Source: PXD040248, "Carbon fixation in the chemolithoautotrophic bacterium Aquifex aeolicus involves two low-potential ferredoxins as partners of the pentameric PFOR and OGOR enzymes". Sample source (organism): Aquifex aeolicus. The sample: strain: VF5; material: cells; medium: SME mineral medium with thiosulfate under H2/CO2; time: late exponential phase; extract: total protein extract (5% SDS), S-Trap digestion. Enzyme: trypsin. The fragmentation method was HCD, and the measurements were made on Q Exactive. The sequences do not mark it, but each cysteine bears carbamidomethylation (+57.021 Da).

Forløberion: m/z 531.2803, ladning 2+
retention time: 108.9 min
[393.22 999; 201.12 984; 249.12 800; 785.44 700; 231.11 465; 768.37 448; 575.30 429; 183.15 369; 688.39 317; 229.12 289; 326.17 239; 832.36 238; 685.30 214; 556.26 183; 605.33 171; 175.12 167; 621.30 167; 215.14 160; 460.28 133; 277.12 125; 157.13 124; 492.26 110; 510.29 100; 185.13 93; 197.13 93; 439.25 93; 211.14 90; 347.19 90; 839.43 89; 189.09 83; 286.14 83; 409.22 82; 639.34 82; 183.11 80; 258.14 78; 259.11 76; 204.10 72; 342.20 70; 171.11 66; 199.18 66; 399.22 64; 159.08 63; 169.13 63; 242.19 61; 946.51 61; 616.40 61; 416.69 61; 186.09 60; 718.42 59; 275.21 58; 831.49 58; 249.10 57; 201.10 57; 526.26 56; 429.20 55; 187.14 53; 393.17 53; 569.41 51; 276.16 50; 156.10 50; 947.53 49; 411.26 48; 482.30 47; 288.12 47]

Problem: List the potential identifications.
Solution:
* EFPIDLAEK: 99%

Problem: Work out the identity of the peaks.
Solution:
- 276.16: y2 +EK
- 347.19: y3 +A
- 460.28: y4 +L
- 575.30: y5 +D
- 688.39: y6 +I
- 785.44: y7 +P
- 393.22: y7^2
- 277.12: b2 +EF
- 258.14: y2-H2O
- 259.11: b2-H2O
- 249.12: a2
- 326.17: int. PID
- 342.20: int. IDL
- 429.20: int. DLAE
- 439.25: int. PIDL
- 510.29: int. PIDLA
- 639.34: int. PIDLAE

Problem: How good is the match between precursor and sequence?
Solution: The deviation from the calculated m/z of 531.2793 is +1.9 ppm.

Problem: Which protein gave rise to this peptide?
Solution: Glycolate oxidase iron-sulfur subunit (glpC, O67558), residues 7 to 15.

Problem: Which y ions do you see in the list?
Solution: y2, y3, y4, y5, y6 and y7.